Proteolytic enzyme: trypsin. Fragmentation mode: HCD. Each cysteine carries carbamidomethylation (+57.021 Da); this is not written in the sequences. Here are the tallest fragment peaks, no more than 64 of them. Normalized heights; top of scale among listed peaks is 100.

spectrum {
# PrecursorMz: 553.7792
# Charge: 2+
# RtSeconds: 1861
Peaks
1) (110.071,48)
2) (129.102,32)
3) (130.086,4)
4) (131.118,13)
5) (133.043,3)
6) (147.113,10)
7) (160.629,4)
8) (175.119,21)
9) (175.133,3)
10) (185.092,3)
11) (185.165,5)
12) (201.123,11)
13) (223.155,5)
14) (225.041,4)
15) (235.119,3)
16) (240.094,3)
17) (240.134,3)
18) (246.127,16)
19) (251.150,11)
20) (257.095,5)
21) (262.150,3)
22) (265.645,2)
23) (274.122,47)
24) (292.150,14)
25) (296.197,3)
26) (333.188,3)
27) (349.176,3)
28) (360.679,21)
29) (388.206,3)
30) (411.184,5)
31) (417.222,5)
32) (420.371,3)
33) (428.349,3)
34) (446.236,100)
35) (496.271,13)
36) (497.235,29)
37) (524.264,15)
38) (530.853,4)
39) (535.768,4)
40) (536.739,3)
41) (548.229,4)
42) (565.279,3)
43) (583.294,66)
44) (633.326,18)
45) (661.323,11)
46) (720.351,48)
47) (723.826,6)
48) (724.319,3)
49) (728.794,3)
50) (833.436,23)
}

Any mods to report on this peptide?
No, there is none to report.

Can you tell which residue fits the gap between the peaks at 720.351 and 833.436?
A difference of 113.085 is observed; it matches leucine or isoleucine (L/I), residue mass 113.084.

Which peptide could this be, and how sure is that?
ICIHHPSSR
Chance of being right: 99%

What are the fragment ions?
446.236 is y4, 583.294 is y5, 110.071 is immonium H, 720.351 is y6, 274.122 is b2, 497.235 is y8²⁺, 833.436 is y7, 360.679 is y6²⁺, 175.119 is y1, 633.326 is a5, 246.127 is a2, 524.264 is b4, 292.150 is y5²⁺, 496.271 is a4, 661.323 is b5, 251.150 is internal IH, 417.222 is y7²⁺, 223.155 is internal IH-CO, 565.279 is y5-H2O, 235.119 is internal HP, 388.206 is internal IHH, 262.150 is y2, 133.043 is immonium C(cam), 185.092 is internal PS